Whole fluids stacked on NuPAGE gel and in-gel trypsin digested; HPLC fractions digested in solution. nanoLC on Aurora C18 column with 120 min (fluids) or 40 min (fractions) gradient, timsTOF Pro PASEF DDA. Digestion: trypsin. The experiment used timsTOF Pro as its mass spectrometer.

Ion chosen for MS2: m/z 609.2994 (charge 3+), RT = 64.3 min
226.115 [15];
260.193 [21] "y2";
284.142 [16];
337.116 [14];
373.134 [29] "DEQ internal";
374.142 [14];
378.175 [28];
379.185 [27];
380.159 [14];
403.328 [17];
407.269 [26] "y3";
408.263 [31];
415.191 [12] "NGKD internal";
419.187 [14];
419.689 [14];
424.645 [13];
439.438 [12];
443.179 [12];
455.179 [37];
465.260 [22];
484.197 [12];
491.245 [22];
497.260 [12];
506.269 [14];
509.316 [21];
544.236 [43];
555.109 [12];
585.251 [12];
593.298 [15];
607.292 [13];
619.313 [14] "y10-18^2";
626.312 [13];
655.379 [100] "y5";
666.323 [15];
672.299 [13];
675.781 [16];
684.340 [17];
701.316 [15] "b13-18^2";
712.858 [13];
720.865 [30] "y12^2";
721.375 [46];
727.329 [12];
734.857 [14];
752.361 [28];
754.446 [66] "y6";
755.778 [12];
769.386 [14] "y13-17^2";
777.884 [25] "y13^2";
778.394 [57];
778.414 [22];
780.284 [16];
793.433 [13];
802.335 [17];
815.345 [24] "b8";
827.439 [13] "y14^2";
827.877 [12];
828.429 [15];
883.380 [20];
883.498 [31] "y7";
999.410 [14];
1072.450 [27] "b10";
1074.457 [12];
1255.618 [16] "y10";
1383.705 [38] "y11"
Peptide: GDVNGKDEQEVFTFLK, 0.99
Chemical formula: C81H124N20O28
Calculated monoisotopic mass: 1824.8894 Da
Precursor error: -7.1 ppm
Bond coverage: 11 of 15
Residues the ladder does not order: G1-D2, D7-E8, F12-T13, L15-K16